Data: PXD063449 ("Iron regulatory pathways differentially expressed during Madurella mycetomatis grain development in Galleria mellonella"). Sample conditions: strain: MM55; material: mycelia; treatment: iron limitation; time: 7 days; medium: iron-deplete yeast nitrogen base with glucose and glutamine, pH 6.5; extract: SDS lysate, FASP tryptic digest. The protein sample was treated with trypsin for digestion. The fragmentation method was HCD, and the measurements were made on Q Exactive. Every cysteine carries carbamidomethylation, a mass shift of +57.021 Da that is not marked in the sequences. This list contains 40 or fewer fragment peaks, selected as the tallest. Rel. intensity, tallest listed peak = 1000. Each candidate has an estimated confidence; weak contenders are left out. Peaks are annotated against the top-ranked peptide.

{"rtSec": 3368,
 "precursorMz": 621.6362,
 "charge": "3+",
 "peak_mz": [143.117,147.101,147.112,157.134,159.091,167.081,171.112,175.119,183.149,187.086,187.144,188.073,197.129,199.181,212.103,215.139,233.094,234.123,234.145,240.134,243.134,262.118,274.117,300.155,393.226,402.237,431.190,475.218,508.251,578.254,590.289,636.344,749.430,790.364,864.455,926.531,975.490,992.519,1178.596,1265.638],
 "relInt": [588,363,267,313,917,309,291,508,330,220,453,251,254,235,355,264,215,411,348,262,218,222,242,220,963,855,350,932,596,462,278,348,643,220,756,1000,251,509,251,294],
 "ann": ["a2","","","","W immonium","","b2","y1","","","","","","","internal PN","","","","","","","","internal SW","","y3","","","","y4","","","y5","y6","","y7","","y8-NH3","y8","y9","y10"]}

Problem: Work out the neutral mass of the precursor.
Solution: From (m/z − 1.00728) × 3 we get 1861.887 Da.

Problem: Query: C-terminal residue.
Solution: Residue: arginine (R).

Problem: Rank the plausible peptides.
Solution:
1. GLPNDTSWQDLKDFAR - 0.99